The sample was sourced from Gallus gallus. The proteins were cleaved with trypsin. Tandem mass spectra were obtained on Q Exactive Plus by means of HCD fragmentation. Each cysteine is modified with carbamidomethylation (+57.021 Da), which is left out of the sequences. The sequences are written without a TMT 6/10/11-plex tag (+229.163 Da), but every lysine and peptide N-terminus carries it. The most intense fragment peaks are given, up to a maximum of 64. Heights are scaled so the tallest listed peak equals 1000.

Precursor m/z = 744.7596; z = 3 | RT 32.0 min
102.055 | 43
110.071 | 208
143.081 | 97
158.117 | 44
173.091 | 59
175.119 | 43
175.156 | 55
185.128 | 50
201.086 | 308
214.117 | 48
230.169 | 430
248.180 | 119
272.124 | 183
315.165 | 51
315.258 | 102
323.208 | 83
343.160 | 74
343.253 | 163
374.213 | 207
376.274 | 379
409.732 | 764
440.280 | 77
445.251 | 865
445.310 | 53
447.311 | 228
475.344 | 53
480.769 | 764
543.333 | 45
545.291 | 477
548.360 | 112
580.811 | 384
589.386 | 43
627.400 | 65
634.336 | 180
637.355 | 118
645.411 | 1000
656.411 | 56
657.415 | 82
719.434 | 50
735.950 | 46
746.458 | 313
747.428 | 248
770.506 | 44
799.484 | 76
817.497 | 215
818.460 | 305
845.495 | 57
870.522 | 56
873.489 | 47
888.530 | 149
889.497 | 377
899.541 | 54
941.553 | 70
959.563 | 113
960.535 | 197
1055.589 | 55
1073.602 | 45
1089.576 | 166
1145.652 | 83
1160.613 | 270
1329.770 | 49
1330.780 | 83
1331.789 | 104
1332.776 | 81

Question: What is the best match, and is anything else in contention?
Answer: EFQIAAAEAIAAATPTAK - 0.99

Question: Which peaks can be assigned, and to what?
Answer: y1 at 376.274, y2 at 447.311, y3 at 548.360, y4 at 645.411, y4++ at 323.208, y5 at 746.458, y6 at 817.497, y7 at 888.530, y8 at 959.563, b3 at 634.336, b4 at 747.428, b5 at 818.460, b6 at 889.497, b7 at 960.535, b8 at 1089.576, b9 at 1160.613, y4-H2O at 627.400, y6-H2O at 799.484, y7-H2O at 870.522, y8-H2O at 941.553, internal-AA at 143.081, internal-AT at 173.091, internal-IA at 185.128, internal-AE at 201.086, internal-AAA at 214.117, internal-AAE at 272.124, internal-AAAT at 315.165, internal-AAAE at 343.160, imm E at 102.055, tag ion at 230.169

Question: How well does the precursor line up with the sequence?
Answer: The expected m/z is 744.7595, making the error +0.1 ppm.